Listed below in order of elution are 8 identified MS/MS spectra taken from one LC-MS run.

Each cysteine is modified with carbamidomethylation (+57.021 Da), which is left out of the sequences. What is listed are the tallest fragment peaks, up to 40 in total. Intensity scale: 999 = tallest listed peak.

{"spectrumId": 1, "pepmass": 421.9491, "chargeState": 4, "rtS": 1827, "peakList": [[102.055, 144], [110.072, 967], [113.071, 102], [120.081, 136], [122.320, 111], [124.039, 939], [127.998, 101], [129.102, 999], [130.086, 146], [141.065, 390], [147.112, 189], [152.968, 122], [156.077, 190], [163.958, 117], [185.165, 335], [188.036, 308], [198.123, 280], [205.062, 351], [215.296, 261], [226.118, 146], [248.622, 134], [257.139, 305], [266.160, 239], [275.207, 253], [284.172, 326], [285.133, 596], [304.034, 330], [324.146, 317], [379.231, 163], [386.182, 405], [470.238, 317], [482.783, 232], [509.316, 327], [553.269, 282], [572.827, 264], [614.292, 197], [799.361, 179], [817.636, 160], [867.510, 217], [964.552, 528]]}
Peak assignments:
* 147.112 = y1
* 284.172 = y2
* 553.269 = y5
* 285.133 = b2
* 386.182 = b3
* 614.292 = b5
* 129.102 = y1-H2O
* 130.086 = y1-NH3
* 266.160 = y2-H2O
* 257.139 = a2
* 102.055 = imm E
* 110.072 = imm H
* 120.081 = imm F
Leading candidate: HFTLDKNM(ox)EGPDHK
How sure: good, 90%

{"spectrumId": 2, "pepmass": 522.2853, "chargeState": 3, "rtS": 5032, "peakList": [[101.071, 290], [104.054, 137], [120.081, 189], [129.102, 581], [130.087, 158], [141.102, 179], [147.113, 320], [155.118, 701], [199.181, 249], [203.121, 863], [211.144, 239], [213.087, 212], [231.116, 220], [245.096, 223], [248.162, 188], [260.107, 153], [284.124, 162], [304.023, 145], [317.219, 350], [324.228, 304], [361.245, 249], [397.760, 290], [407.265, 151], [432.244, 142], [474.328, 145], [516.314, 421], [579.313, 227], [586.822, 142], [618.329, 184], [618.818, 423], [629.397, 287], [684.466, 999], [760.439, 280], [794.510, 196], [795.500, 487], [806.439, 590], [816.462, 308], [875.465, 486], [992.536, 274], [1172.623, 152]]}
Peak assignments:
* 147.113 = y1
* 317.219 = y3
* 432.244 = y4
* 579.313 = y5
* 806.439 = y8
* 992.536 = y10
* 618.818 = y12++
* 129.102 = y1-H2O
* 130.087 = y1-NH3
* 1172.623 = y12-CH4SO
* 586.822 = y12-CH4SO++
* 104.054 = imm M
* 120.081 = imm F
Leading candidate: ISKPM(ox)SVGGLFDGLK
How sure: firm, 99%

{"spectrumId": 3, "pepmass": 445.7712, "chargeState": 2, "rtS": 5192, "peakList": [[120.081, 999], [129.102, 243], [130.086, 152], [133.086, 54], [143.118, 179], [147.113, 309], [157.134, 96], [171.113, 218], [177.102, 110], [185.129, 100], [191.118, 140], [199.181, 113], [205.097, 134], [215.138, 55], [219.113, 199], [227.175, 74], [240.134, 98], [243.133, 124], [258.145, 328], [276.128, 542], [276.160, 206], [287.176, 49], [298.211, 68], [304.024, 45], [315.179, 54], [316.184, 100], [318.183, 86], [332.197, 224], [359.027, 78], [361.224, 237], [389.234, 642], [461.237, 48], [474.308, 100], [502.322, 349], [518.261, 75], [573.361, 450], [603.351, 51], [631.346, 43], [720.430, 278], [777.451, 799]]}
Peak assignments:
* 147.113 = y1
* 502.322 = y4
* 573.361 = y5
* 720.430 = y6
* 777.451 = y7
* 171.113 = b2
* 318.183 = b3
* 129.102 = y1-H2O
* 130.086 = y1-NH3
* 258.145 = y2-H2O
* 143.118 = a2
* 157.134 = int(AI-CO)
* 177.102 = int(GF-CO)
* 185.129 = int(AI)
* 191.118 = int(FA-CO)
* 199.181 = int(II-CO)
* 205.097 = int(GF)
* 215.138 = int(IE-CO)
* 219.113 = int(FA)
* 227.175 = int(II)
* 243.133 = int(IE)
* 298.211 = int(AII)
* 332.197 = int(FAI)
* 120.081 = imm F
Leading candidate: LGFAIIEK
How sure: firm, 99%

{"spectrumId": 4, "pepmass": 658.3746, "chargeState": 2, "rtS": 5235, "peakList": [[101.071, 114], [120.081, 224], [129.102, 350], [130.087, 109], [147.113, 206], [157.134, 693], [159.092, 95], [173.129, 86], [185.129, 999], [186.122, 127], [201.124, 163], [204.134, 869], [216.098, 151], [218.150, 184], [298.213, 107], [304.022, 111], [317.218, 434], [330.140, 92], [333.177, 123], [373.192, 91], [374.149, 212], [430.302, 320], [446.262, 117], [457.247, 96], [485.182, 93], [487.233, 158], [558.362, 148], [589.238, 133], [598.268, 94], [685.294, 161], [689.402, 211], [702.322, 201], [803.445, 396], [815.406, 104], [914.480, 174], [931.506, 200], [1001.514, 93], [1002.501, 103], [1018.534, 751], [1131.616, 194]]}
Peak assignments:
* 147.113 = y1
* 204.134 = y2
* 317.218 = y3
* 430.302 = y4
* 558.362 = y5
* 689.402 = y6
* 803.445 = y7
* 931.506 = y8
* 1018.534 = y9
* 1131.616 = y10
* 185.129 = b2
* 298.213 = b3
* 129.102 = y1-H2O
* 130.087 = y1-NH3
* 186.122 = y2-H2O
* 914.480 = y8-NH3
* 1001.514 = y9-NH3
* 157.134 = a2
* 173.129 = int(LS-CO)
* 201.124 = int(LS)
* 216.098 = int(SQ)
* 330.140 = int(SQN)
* 373.192 = int(MQI)
* 374.149 = int(QNM)
* 487.233 = int(NMQI)
* 101.071 = imm Q
Leading candidate: LALSQNMQIIGK
How sure: firm, 99%

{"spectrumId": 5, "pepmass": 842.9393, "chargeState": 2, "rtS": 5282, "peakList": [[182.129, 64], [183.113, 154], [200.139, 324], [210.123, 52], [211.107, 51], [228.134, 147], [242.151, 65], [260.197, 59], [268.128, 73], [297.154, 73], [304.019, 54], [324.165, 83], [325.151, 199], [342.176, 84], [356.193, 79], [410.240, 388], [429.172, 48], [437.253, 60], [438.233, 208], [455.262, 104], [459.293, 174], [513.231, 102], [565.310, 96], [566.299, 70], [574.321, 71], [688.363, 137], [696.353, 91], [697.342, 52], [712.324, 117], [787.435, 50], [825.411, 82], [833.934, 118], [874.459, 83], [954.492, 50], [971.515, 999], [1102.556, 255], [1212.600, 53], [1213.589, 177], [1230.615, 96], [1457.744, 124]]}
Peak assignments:
* 260.197 = y2
* 459.293 = y4
* 574.321 = y5
* 688.363 = y6
* 787.435 = y7
* 874.459 = y8
* 971.515 = y9
* 1102.556 = y10
* 1230.615 = y11
* 1457.744 = y14
* 228.134 = b2
* 342.176 = b4
* 455.262 = b5
* 954.492 = y9-NH3
* 1212.600 = y11-H2O
* 1213.589 = y11-NH3
* 210.123 = b2-H2O
* 211.107 = b2-NH3
* 268.128 = b3-NH3
* 324.165 = b4-H2O
* 325.151 = b4-NH3
* 437.253 = b5-H2O
* 438.233 = b5-NH3
* 565.310 = b6-H2O
* 566.299 = b6-NH3
* 696.353 = b7-H2O
* 200.139 = a2
* 833.934 = parent-H2O++
* 242.151 = int(IQ)
* 356.193 = int(GGIQ)
* 429.172 = int(NDAQ)
* 513.231 = int(PSVND)
Leading candidate: QVGGIQMPSVNDAQIK
How sure: firm, 99%

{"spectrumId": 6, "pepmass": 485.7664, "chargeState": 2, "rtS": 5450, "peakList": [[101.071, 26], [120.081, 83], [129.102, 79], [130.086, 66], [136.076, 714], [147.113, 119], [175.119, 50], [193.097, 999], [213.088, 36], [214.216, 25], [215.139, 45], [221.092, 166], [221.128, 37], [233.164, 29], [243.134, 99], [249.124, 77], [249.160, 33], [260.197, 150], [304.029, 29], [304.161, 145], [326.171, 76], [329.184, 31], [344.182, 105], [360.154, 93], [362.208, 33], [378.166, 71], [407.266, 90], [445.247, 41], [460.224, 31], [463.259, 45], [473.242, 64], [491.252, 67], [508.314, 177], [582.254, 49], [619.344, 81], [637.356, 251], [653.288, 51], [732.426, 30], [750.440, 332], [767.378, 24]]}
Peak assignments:
* 147.113 = y1
* 260.197 = y2
* 407.266 = y3
* 508.314 = y4
* 637.356 = y5
* 750.440 = y6
* 221.092 = b2
* 129.102 = y1-H2O
* 130.086 = y1-NH3
* 619.344 = y5-H2O
* 732.426 = y6-H2O
* 193.097 = a2
* 215.139 = int(LE-CO)
* 221.128 = int(TF-CO)
* 243.134 = int(LE)
* 249.124 = int(TF)
* 326.171 = int(LET-H2O)
* 344.182 = int(LET)
* 360.154 = int(ETF-H2O)
* 362.208 = int(TFI)
* 378.166 = int(ETF)
* 491.252 = int(LETF)
* 120.081 = imm F
* 136.076 = imm Y
Leading candidate: GYLETFIK
How sure: firm, 99%
Further peaks fit a co-eluting peptide: QSIMVQLAYDER, charge 3, m/z 484.91; its peaks: y1 175.119, y2 304.161, b3 329.184, b4 460.224, y4 582.254, y5 653.288

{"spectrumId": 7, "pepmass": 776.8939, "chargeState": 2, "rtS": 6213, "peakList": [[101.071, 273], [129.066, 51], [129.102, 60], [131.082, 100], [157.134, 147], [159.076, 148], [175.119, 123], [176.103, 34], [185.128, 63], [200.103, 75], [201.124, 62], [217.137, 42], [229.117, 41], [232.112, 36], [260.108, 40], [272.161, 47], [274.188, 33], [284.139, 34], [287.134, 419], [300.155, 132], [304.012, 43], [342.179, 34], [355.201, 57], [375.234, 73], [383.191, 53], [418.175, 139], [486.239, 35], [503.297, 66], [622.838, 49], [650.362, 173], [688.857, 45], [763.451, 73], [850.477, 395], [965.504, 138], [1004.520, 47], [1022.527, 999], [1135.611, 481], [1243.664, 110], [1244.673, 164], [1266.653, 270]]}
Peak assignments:
* 175.119 = y1
* 274.188 = y2
* 375.234 = y3
* 503.297 = y4
* 650.362 = y5
* 763.451 = y6
* 850.477 = y7
* 965.504 = y8
* 1022.527 = y9
* 1135.611 = y10
* 1266.653 = y11
* 159.076 = b2
* 287.134 = b3
* 418.175 = b4
* 1004.520 = y9-H2O
* 688.857 = y12-H2O++
* 131.082 = a2
* 200.103 = int(AQ)
* 201.124 = int(SI)
* 232.112 = int(QM-CO)
* 260.108 = int(QM)
* 101.071 = imm Q
Leading candidate: SAQMLGDSIFQTVR
How sure: firm, 99%

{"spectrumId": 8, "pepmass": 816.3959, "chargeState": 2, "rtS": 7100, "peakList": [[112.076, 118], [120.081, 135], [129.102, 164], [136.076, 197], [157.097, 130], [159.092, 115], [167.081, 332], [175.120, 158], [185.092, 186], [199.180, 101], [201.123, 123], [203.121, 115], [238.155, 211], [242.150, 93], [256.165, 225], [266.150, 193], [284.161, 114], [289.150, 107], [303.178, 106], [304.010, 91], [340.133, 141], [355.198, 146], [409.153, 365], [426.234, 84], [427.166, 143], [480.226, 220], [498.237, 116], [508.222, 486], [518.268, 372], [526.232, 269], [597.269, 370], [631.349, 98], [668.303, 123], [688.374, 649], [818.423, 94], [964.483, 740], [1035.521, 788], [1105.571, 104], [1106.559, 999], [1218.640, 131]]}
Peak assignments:
* 175.120 = y1
* 303.178 = y2
* 518.268 = y4
* 631.349 = y5
* 688.374 = y6
* 964.483 = y8
* 1035.521 = y9
* 1106.559 = y10
* 340.133 = b3
* 427.166 = b4
* 526.232 = b5
* 597.269 = b6
* 668.303 = b7
* 409.153 = b4-H2O
* 508.222 = b5-H2O
* 498.237 = a5
* 157.097 = int(PS-CO)
* 167.081 = int(PS-H2O)
* 185.092 = int(PS)
* 201.123 = int(LS)
* 242.150 = int(VAA)
* 266.150 = int(PSV-H2O)
* 284.161 = int(PSV)
* 355.198 = int(PSVA)
* 426.234 = int(PSVAA)
* 120.081 = imm F
Leading candidate: (pyro)-QMPSVAAFEGLSQQR
How sure: firm, 99%

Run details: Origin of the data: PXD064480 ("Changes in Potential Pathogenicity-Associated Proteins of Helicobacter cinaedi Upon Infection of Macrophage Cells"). The biological material was derived from Helicobacter cinaedi CCUG 18818 = ATCC BAA-847. Sample conditions: strain: ATCC BAA-847. Enzyme used for proteolysis: trypsin. The experiment used Q Exactive HF as its mass spectrometer.